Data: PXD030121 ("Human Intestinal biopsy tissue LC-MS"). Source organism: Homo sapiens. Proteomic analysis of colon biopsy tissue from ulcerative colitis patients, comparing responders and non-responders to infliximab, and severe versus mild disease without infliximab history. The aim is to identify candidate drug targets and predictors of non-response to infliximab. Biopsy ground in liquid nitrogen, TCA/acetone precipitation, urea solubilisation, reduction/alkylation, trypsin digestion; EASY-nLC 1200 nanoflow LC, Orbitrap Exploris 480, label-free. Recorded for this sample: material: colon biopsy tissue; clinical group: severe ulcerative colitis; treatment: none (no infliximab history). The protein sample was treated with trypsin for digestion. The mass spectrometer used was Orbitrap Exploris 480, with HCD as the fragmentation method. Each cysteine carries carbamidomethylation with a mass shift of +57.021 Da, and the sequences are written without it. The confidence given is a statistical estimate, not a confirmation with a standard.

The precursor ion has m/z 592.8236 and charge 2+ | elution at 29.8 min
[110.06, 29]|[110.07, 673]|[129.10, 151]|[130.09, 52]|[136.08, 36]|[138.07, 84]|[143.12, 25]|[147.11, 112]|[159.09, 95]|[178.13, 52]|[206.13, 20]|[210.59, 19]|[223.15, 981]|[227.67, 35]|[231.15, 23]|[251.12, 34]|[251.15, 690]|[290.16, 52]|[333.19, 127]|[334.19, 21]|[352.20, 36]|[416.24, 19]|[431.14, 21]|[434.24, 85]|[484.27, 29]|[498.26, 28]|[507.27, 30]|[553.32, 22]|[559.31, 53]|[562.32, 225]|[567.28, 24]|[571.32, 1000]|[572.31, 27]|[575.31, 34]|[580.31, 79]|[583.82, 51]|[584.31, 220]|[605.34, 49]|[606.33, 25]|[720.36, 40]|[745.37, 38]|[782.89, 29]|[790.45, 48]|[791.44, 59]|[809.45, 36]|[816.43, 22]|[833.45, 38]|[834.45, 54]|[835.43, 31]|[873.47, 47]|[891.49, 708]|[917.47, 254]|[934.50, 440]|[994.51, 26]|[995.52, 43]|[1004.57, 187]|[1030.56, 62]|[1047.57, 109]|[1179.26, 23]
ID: HITLDK[Carbamyl]TWK
Certainty: probable, 90%
Error: -1.9 ppm; Matched intensity: 58%; Bonds covered: 8 of 8; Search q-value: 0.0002; Neutral mass: 1183.633 Da
Assigned peaks:
147.11  y1
333.19  y2
434.24  y3
605.34  y4
720.36  y5
833.45  y6
934.50  y7
1047.57  y8
251.15  b2
352.20  b3
580.31  b5
129.10  y1-H2O
130.09  y1-NH3
917.47  y7-NH3
1030.56  y8-NH3
334.19  b3-H2O
834.45  b7-H2O
835.43  b7-NH3
223.15  a2
583.82  precursor-H2O 2+
584.31  precursor-NH3 2+
110.07  imm. H
159.09  imm. W